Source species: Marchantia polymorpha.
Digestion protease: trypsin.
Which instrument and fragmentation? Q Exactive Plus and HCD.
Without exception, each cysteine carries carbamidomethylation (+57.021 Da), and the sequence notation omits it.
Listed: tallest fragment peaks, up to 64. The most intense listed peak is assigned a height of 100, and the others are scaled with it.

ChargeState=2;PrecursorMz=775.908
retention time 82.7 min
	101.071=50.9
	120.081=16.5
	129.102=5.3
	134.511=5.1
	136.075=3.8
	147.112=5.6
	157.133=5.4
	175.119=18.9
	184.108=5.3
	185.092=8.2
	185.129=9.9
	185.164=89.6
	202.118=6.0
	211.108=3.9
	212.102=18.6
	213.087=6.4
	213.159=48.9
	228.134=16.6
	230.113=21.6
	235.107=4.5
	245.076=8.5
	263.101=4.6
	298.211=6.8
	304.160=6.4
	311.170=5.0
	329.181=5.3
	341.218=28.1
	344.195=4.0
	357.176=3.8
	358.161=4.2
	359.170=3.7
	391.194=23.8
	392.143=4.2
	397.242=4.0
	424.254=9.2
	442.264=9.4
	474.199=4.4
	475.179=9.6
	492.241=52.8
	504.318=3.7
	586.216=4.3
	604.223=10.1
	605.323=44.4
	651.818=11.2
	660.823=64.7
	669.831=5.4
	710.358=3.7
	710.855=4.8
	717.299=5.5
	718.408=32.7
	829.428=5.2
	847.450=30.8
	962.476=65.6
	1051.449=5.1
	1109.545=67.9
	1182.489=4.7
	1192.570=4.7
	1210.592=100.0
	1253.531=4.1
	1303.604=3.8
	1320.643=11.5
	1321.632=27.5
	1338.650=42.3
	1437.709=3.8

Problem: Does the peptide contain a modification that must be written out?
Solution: No, none to report.

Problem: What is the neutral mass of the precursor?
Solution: By the relation M = (m/z − 1.00728) × 2, M is 1549.801 Da.

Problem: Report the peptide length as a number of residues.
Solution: The peptide is 13 residues long.

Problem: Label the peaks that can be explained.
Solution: 101.071 Q immonium; 120.081 F immonium; 175.119 y1; 185.164 a2; 202.118 QT-CO internal; 212.102 QT-H2O internal; 213.159 b2; 228.134 VQ internal; 230.113 QT internal; 235.107 FD-CO internal; 245.076 DE internal; 263.101 FD internal; 304.160 y2; 311.170 VQT-H2O internal; 329.181 VQT internal; 341.218 b3; 358.161 DEL internal; 391.194 y3; 392.143 FDE internal; 424.254 b4-H2O; 442.264 b4; 492.241 y4; 605.323 y5; 660.823 y11-H2O++; 669.831 y11++; 710.358 y12-H2O++; 710.855 y12-NH3++; 718.408 y6; 847.450 y7; 962.476 y8; 1109.545 y9; 1210.592 y10; 1320.643 y11-H2O; 1321.632 y11-NH3; 1338.650 y11; 1437.709 y12

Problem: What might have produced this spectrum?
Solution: IVQTFDELLTSER, 99%

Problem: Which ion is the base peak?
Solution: The ion observed at m/z 1210.592 is y10. It represents the last 10 residues (TFDELLTSER), charge 1+.

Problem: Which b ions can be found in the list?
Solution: b2, b3 and b4.